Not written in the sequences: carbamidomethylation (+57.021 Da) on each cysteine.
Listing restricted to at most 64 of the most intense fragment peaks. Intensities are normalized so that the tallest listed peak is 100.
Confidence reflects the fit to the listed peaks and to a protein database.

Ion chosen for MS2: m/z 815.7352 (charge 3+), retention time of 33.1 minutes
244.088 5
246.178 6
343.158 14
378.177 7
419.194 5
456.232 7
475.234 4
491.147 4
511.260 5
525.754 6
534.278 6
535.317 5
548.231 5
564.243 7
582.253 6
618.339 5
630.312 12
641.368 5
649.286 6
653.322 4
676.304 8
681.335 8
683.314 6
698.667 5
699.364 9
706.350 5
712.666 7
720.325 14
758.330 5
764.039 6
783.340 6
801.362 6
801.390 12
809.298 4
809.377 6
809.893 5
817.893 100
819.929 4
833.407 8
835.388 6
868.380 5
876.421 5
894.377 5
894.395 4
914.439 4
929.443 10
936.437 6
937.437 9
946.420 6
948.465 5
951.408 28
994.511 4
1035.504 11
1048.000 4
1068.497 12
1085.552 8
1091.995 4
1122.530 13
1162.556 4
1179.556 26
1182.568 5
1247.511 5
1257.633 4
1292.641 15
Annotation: 246.178: y2; 534.278: b9-H2O++; 535.317: b5; 618.339: y5; 712.666: y18+++; 876.421: y7; 914.439: b16++; 929.443: y8-H2O; 1068.497: y18++; 1085.552: b9; 1091.995: b19-NH3++
Best match: IPVPQDK[Carbamyl]YTAQVDAEEKEDVK
How sure: doubtful, 30%
Other possibilities: none

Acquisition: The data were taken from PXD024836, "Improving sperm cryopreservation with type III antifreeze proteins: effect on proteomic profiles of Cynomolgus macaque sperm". Sample conditions: organism: Macaca fascicularis; material: sperm. Enzyme: trypsin. Data acquired on timsTOF Pro.